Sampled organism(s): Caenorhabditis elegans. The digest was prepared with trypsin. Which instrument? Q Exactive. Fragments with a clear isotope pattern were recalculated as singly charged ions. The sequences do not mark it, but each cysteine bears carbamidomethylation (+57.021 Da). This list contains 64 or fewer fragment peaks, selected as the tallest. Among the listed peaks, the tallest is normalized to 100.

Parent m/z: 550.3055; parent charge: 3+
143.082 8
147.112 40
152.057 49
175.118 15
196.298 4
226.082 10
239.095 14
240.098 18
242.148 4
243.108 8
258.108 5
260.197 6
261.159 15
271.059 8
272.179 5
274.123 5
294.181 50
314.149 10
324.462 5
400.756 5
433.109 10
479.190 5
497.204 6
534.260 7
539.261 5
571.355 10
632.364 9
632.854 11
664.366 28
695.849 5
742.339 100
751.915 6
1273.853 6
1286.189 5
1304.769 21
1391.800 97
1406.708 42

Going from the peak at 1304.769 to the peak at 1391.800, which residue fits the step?
Here the gap is 87.031, a match for serine (S) with its residue mass of 87.032.

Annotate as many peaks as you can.
1391.800 (y11); 147.112 (y1); 1304.769 (y10); 240.098 (b2-H2O); 571.355 (y9(2+)); 260.197 (y2); 400.756 (y6(2+)); 258.108 (b2)

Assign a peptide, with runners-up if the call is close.
EQSYLLDRIRDLK, probability 0.99

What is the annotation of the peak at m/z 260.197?
m/z 260.197 is identified as y2, representing the last 2 residues (LK), charge 1+.